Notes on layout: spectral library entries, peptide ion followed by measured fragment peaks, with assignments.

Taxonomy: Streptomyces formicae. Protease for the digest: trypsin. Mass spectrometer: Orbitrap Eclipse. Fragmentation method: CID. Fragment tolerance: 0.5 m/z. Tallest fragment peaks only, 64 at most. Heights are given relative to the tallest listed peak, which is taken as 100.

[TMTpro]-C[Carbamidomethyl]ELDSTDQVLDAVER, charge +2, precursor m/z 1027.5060
474.25 53 y4+
594.21 14 b2+
676.76 7 b9++
707.33 13 b3+
801.25 10
822.41 85 b4+
883.72 9
891.45 10 b5-H2O+
909.37 14 b5+
912.61 23
929.46 70 y8+
946.45 15
969.82 14
973.93 16
977.70 21
978.62 15
979.36 15
982.40 17 a6+
985.56 20
986.68 15
987.67 18
991.42 15
991.87 15
995.06 15
995.87 21
996.41 17
999.16 15
999.59 21
1000.23 23
1000.61 22
1000.93 7
1003.36 15
1004.41 12
1004.87 11
1005.49 27
1006.07 8
1007.55 11
1008.39 47
1009.14 53
1009.67 84
1010.51 20
1018.47 11 precursor-H2O++
1036.09 11
1044.59 9 y9+
1045.44 11
1125.53 84 b7+
1126.44 10 b7+ isotope
1232.58 100 y11+
1233.18 9
1253.63 10 b8+
1347.57 18 y12+
1352.58 20 b9+
1460.67 19 y13+
1465.73 9 b10+
1580.70 80 b11+
1589.75 11 y14+
1824.69 9
1879.81 21 b14+
1893.79 26
1894.36 8
1896.82 34
1897.82 34
1898.79 18
1899.84 9
Confidence: 99%

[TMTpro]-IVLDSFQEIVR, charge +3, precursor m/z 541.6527
175.20 23 y1+
274.11 32 y2+
313.64 19
315.78 17
322.68 24 y5++
328.18 14
387.28 23 y3+
388.21 17
396.30 28 y6++
416.76 14 b5++
417.28 15
418.23 18 b1+
421.64 11
428.23 12
431.35 18
439.74 16 y7++
440.31 18
452.12 21
454.74 15
467.25 49
467.85 24
468.25 13
475.82 12
476.28 15
481.29 100 b6-H2O++
481.79 29
488.13 12
497.24 24 y8++
499.33 12 b2-H2O+ or y4-NH3+
505.86 14
516.39 53 y4+
517.24 35
517.62 30
518.46 13
523.06 10
523.81 18
524.30 10
529.59 13
529.98 41
530.41 21
532.50 27
532.84 23
554.37 14
608.62 11
618.83 23 b8++
619.17 16
630.35 24 b3+
644.39 83 y5+
645.32 17 y5+ isotope
645.64 16
666.12 17
666.46 21
675.31 45 b9++
675.79 34
682.48 13
716.05 21 b10-H2O++
724.85 91 b10++
725.36 34
745.43 25 b4+
791.39 23 y6+
814.47 12
832.47 19 b5+
878.49 16 y7+
993.37 10 y8+
Confidence: 99%

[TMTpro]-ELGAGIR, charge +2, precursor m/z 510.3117
175.04 7 y1+
230.15 3
271.09 1
288.18 3 y2+
305.31 1
323.19 1
328.20 2 y3-NH3+
338.17 2
345.20 1 y3+
366.68 1
373.27 1
397.02 1
416.15 1
434.26 18 b1+
451.35 4
452.28 1
468.35 2
472.24 2
473.26 3 y5+
473.80 1
474.79 2
475.25 3
475.56 1
483.92 11
489.26 4
489.68 2
492.20 6
492.84 3
495.57 1
498.14 5
498.59 3
499.19 4
501.38 25 precursor-H2O++
504.26 2
526.19 1
547.32 5 b2+
548.25 4
552.38 2
586.38 20 y6+ or b3-H2O+
604.33 3 b3+
647.36 3 a4+
675.44 7 b4+
732.44 22 b5+
746.47 1
790.53 8
817.48 2 a6+
845.50 18 b6+
846.40 3 b6+ isotope
846.75 1
847.40 2
859.58 2
860.55 3
861.57 4
862.49 3
863.15 2
863.55 49
864.50 100
865.52 15
891.53 5
892.48 6
Confidence: 99%

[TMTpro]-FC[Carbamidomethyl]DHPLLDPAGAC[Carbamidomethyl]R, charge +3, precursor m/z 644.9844
211.14 3
324.21 3
418.66 19
419.17 7
432.68 28 b4++
433.19 5
439.26 20
440.22 3
452.31 2 b1+
458.82 2
463.14 2 y4+
481.18 6 b5++
481.70 2
523.82 15
524.33 6
528.76 5
529.28 2
534.18 2 y5+
535.22 36 y10++
535.77 12
537.79 30 b6++
538.33 8
580.26 3
592.70 3
594.33 22 b7++ or b2-H2O+
594.81 11
595.29 2
603.86 4 y11++
614.69 3
618.51 2
631.30 100 y6+
632.35 23 y6+ isotope
633.39 3
652.00 34 b8++
665.31 2
727.31 22 b3+
728.34 5
746.30 19 y7+
747.26 6 y7+ isotope
767.12 2
767.52 2
769.16 4
799.86 2 b12++
836.45 4 a4+
846.40 8 b4-H2O+
847.34 3 b4-H2O+ isotope
859.42 21 y8+
860.40 6 y8+ isotope
864.45 54 b4+
865.39 14 b4+ isotope
879.91 2
886.85 5
887.32 4
887.92 3
888.37 4
888.92 5
889.36 4
889.86 4
890.33 2
972.47 7 y9+
973.47 3 y9+ isotope
1069.54 20 y10+
1070.55 8 y10+ isotope
1145.46 2
Confidence: 99%

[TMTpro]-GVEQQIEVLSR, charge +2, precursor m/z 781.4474
358.13 5 y3-NH3+
359.67 5
362.20 13 b1+
375.16 4 y3+
423.64 14
461.35 22 b2+
474.29 34 y4+
480.28 12
544.76 12
562.42 5 a3+
590.30 30 b3+
603.33 14 y5+
652.35 9
710.90 4
711.35 25
711.78 12
716.40 8 y6+
718.43 13 b4+
729.10 6
746.35 15
746.76 10
754.90 5
755.30 6
763.56 7
764.52 5
769.73 6
772.47 30 precursor-H2O++
772.93 14
773.31 6
844.46 7 y7+
846.45 22 b5+
959.48 19 b6+
972.56 37 y8+
973.60 5 y8+ isotope
1088.60 48 b7+
1089.54 6 b7+ isotope
1101.62 37 y9+
1102.57 7 y9+ isotope
1187.65 26 b8+
1188.66 5 b8+ isotope
1200.63 19 y10+
1257.66 12
1300.71 16 b9+
1329.66 5
1330.75 5
1332.70 23
1333.78 5
1387.80 17 b10+
1388.75 8 b10+ isotope
1389.73 6
1400.82 35
1401.75 73
1402.72 39
1403.30 5
1403.75 39
1404.69 93
1405.15 7
1405.74 91
1406.74 100
1407.77 71
1408.79 12
1432.68 4
1433.79 6
1434.77 4
Confidence: 99%

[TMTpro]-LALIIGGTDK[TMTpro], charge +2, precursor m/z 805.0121
390.34 7 a1+
418.36 38 b1+
451.33 50 y1+
489.37 33 b2+
490.32 4 b2+ isotope
566.34 8 y2+
601.35 5
602.07 5
602.44 57 b3+
603.09 5
667.40 13 y3+
687.48 6 a4+
715.17 5
715.51 91 b4+
716.56 10 b4+ isotope
724.46 25 y4+
770.06 7
770.45 3
772.52 4
774.04 5
780.56 4
781.09 6
781.48 100 y5+
782.86 5
785.00 3
787.38 3
795.98 27 precursor-H2O++
796.41 4
828.62 64 b5+
829.63 7 b5+ isotope
876.56 4 y6-H2O+
885.56 23 b6+
894.54 83 y6+
895.53 7 y6+ isotope
942.65 9 b7+
963.24 3
1007.71 45 y7+
1008.60 4 y7+ isotope
1019.72 3
1043.68 8 b8+
1120.66 35 y8+
1121.72 5 y8+ isotope
1140.53 4
1158.67 49 b9+
1159.67 5 b9+ isotope
1191.69 46 y9+
1192.17 3
1192.70 5
1304.80 5
1376.88 4
1379.82 15
1430.83 5
1447.90 9
1448.87 27
1449.51 6
1449.82 5
1450.15 4
1450.88 21
1451.85 13
1452.88 28
1453.89 55
1454.46 4
1454.92 19
1481.76 6
Confidence: 99%